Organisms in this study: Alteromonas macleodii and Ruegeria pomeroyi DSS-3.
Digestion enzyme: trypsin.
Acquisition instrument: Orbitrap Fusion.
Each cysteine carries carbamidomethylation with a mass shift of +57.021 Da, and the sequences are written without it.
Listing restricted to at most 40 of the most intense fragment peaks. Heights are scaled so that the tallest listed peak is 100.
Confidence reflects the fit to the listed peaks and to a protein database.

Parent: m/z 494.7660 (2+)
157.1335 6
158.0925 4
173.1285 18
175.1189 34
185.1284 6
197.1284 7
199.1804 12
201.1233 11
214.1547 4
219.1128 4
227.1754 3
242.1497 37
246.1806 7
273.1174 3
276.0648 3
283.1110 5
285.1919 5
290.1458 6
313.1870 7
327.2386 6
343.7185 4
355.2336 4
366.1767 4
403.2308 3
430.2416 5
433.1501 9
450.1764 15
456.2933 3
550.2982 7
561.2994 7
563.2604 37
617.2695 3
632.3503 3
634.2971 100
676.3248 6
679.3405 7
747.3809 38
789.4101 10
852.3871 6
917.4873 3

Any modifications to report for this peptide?
No modification to report.

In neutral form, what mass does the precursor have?
The expression (m/z − 1.00728) × 2 evaluates to 987.517 Da.

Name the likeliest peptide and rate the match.
AGLIALCDR
Estimated probability: 0.99

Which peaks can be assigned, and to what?
175.1189 [y1], 290.1458 [y2], 450.1764 [y3], 563.2604 [y4], 634.2971 [y5], 747.3809 [y6], 917.4873 [y8], 242.1497 [b3], 355.2336 [b4], 158.0925 [y1-NH3], 273.1174 [y2-NH3], 433.1501 [y3-NH3], 617.2695 [y5-NH3], 214.1547 [a3], 327.2386 [a4], 157.1335 [internal-IA-CO], 185.1284 [internal-IA], 199.1804 [internal-LI-CO], 227.1754 [internal-LI], 276.0648 [internal-CD]

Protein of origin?
Glucose-6-phosphate isomerase (pgi, Q5LRS9, Ruegeria pomeroyi), residues 53 to 61.

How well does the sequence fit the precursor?
The calculated m/z is 494.7659, so the error is +0.3 ppm.

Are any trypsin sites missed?
Zero.

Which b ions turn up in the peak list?
b3 and b4.